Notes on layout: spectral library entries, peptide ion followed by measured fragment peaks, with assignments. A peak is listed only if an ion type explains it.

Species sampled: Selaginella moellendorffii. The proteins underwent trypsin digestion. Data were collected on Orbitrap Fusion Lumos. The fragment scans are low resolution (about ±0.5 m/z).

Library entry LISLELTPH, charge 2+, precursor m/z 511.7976
<pre>
[227.20] 117 = b2+
[314.50] 80 = b3+
[354.23] 121 = y3+
[467.35] 202 = y4+
[502.64] 869 = prec-H2O++
[556.38] 175 = b5+
[596.54] 240 = y5+
[597.55] 81 = y5+ M+1
[669.58] 250 = b6+
[770.67] 112 = b7+
[796.65] 1000 = y7+
[797.62] 285 = y7+ M+1
[909.78] 169 = y8+
</pre>
Conf.: 0.99